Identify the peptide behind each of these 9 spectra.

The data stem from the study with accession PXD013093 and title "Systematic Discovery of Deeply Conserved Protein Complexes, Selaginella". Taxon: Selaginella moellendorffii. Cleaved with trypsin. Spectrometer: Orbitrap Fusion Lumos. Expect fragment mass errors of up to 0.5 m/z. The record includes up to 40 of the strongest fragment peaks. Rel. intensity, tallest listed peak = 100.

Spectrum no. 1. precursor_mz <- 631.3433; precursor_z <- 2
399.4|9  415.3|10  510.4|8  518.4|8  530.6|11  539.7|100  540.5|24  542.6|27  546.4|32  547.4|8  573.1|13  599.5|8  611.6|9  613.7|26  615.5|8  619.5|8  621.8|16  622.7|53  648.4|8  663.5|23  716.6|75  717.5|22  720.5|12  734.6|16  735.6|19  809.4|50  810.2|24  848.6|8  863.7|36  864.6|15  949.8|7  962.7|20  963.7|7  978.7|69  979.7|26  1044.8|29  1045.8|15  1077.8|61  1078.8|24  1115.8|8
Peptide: AIVDFSSPNIAK
Est. probability: 0.90
Not ruled out: ALVDFSSPNIAK (0.10)
Formula: C57H92N14O18
Labelled peaks under the best match: y(5) = 542.6; y(7) = 716.6; y(8) = 863.7; y(9) = 978.7; y(10) = 1077.8; y(10)(2+) = 539.7; b(4) = 399.4; b(5) = 546.4; b(7) = 720.5; b(10) = 1044.8; b(11) = 1115.8; y(6)-H2O = 611.6; y(10)-H2O(2+) = 530.6; b(6)-H2O = 615.5; a(5) = 518.4; parent-H2O(2+) = 622.7; b(5) iso1 = 547.4; y(7) iso1 = 717.5; y(8) iso1 = 864.6; y(9) iso1 = 979.7; b(10) iso1 = 1045.8; y(10) iso1 = 1078.8

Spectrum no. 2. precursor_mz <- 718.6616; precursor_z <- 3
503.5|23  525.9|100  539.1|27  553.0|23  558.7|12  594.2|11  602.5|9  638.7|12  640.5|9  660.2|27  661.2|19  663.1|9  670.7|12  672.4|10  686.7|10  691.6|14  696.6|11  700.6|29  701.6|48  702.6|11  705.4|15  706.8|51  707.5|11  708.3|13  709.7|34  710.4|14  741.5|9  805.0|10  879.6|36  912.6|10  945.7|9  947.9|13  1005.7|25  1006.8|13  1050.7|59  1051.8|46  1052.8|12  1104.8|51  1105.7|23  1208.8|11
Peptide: ASTASETDNKVPDESASSETK
Est. probability: 0.90
Not ruled out: none close
Formula: C85H140N24O41
Labelled peaks: y(7) = 709.7; y(10) = 1050.7; y(10)(2+) = 525.9; y(13)(2+) = 696.6; y(17)(2+) = 912.6; b(10) = 1005.7; b(11) = 1104.8; b(11)(2+) = 553.0; y(7)-H2O = 691.6; b(10) iso1 = 1006.8; y(10) iso1 = 1051.8; b(11) iso1 = 1105.7

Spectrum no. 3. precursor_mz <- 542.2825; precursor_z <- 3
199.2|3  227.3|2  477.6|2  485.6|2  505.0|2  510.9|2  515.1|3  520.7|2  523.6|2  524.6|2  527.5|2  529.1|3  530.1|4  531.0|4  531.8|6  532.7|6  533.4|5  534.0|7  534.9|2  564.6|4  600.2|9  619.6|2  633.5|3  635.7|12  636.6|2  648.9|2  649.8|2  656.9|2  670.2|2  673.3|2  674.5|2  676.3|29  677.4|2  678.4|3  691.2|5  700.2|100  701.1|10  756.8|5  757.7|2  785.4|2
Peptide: LIEAAVESVHEGWGK
Est. probability: 0.90
Not ruled out: none close
Formula: C73H113N19O23
Labelled peaks: y(10)(2+) = 564.6; y(11)(2+) = 600.2; y(12)(2+) = 635.7; y(13)(2+) = 700.2; b(2) = 227.3; a(2) = 199.2

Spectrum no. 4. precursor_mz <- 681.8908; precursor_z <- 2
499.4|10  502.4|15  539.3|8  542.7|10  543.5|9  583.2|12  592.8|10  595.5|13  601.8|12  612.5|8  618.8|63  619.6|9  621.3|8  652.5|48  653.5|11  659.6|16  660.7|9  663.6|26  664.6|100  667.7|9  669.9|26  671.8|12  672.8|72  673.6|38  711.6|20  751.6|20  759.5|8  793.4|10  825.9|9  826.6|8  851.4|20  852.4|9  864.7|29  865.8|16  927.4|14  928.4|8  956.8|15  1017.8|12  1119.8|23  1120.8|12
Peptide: IATNVLVGTATFR
Est. probability: 0.90
Not ruled out: none close
Formula: C61H103N17O18
Labelled peaks: y(6) = 652.5; y(7) = 751.6; y(8) = 864.7; b(5) = 499.4; b(6) = 612.5; b(7) = 711.6; y(5) or b(6)-NH3 = 595.5; parent-H2O(2+) = 672.8; y(6) iso1 = 653.5; y(8) iso1 = 865.8

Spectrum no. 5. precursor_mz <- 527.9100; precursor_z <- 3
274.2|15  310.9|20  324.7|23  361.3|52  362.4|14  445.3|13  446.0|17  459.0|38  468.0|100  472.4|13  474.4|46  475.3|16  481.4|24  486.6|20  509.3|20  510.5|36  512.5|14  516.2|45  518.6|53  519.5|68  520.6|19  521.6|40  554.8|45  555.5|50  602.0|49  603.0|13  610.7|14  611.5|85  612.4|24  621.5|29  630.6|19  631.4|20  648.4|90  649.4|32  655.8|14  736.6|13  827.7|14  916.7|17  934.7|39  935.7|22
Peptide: ERM(+15.99)STSSPSELEGR
Est. probability: 0.90
Not ruled out: none close
Formula: C61H104N20O27S
Labelled peaks: y(3) = 361.3; y(4) = 474.4; b(5) = 621.5; b(10)(2+) = 554.8; b(11)(2+) = 611.5; y(9)-H2O(2+) = 472.4; y(9)(2+) or b(9)-H2O(2+) = 481.4; y(3) iso1 = 362.4; y(4) iso1 = 475.3

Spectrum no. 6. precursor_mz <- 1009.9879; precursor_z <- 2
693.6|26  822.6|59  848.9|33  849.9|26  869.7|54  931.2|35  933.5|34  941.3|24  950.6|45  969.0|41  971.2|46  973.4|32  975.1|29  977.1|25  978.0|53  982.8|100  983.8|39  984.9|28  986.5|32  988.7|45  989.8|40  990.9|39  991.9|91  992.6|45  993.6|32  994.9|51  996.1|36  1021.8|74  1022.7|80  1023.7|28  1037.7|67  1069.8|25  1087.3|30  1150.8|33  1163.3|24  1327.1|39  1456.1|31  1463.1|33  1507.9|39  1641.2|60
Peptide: ALEIIAEELSQEENAGM(+15.99)R
Est. probability: 0.90
Not ruled out: none close
Formula: C83H139N23O33S
Labelled peaks: y(6) = 693.6; y(7) = 822.6; y(8) = 950.6; y(9) = 1037.7; y(10) = 1150.8; b(8) = 869.7; b(9) = 982.8; b(10) = 1069.8; b(13) = 1456.1; b(9) iso1 = 983.8

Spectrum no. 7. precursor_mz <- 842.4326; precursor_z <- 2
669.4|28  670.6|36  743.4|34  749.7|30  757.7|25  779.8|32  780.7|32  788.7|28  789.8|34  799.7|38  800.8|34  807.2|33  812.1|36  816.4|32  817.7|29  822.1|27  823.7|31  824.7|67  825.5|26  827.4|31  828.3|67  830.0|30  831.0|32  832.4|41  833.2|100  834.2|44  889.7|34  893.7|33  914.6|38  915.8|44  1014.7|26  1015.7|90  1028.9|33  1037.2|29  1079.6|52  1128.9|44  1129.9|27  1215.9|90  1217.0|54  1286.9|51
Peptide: APTQASLTDEGIDLPR
Est. probability: 0.99
Not ruled out: none close
Formula: C71H118N20O27
Labelled peaks: y(6) = 670.6; y(7) = 799.7; y(8) = 914.6; y(9) = 1015.7; y(10) = 1128.9; y(11) = 1215.9; y(12) = 1286.9; y(15)(2+) = 807.2; b(7) = 669.4; b(10) = 1014.7; y(14)-H2O(2+) = 749.7; y(10) iso1 = 1129.9; y(11) iso1 = 1217.0

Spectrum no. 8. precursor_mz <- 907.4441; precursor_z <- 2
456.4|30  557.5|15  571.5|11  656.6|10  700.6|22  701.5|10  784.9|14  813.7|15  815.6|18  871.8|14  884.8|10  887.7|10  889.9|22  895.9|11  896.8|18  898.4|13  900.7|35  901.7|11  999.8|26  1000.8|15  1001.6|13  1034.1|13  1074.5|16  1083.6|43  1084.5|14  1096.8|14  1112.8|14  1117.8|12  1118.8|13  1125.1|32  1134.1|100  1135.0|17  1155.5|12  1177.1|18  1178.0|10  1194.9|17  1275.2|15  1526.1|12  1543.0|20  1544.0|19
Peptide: DGDGVEELVSIEDAIPR
Est. probability: 0.99
Not ruled out: none close
Formula: C76H124N20O31
Labelled peaks: y(4) = 456.4; y(5) = 571.5; y(6) = 700.6; y(7) = 813.7; y(8) = 900.7; y(9) = 999.8; y(10) = 1112.8; b(8) = 815.6; b(15) = 1543.0; y(6) iso1 = 701.5; y(8) iso1 = 901.7; y(9) iso1 = 1000.8; b(15) iso1 = 1544.0

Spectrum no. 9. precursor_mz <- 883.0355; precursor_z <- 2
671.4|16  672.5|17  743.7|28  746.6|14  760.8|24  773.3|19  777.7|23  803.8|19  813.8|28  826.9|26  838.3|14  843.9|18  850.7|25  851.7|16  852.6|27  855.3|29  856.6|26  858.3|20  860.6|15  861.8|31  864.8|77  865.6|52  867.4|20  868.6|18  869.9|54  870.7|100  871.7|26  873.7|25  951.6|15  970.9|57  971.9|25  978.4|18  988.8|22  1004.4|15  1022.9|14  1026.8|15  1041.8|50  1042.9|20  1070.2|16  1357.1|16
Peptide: VPIVTTIAGGLANLQAVK
Est. probability: 0.90
Not ruled out: none close
Formula: C80H141N21O23
Labelled peaks: y(6) = 672.5; y(7) = 743.7; y(8) = 856.6; y(10) = 970.9; y(11) = 1041.8; y(14) = 1357.1; b(9) = 852.6; b(11) = 1022.9; b(8)-H2O = 777.7; y(10) iso1 = 971.9; y(11) iso1 = 1042.9